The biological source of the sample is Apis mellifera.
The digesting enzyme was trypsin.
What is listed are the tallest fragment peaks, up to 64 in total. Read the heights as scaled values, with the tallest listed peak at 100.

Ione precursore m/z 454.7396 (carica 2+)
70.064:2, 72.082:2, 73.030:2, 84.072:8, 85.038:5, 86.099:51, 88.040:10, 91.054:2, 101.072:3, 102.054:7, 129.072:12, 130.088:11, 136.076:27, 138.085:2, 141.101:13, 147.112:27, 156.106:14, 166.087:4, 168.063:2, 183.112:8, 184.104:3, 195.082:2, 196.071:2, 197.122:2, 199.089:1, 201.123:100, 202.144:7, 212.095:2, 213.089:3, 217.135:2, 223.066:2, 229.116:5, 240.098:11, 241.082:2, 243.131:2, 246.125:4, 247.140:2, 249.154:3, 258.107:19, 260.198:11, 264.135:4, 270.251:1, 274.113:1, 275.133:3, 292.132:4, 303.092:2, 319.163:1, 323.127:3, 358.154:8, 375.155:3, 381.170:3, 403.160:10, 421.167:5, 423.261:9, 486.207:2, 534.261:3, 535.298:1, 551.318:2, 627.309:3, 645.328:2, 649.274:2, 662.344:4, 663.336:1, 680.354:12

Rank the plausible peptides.
DLEQYLK (confidence 99%)

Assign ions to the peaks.
147.112 y1+, 260.198 y2+, 423.261 y3+, 551.318 y4+, 680.354 y5+, 229.116 b2+, 358.154 b3+, 486.207 b4+, 649.274 b5+, 130.088 y1-NH3+, 662.344 y5-H2O+, 663.336 y5-NH3+, 88.040 a1+, 201.123 a2+, 240.098 internal EQ-H2O, 243.131 internal LE, 258.107 internal EQ, 403.160 internal EQY-H2O, 421.167 internal EQY, 86.099 immonium L/I, 101.072 immonium Q, 102.054 immonium E, 136.076 immonium Y

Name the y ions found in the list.
y1, y2, y3, y4 and y5.

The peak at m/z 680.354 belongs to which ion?
The ion observed at m/z 680.354 is y5+. It represents the last 5 residues (EQYLK), charge 1+.

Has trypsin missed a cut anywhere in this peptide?
No missed sites.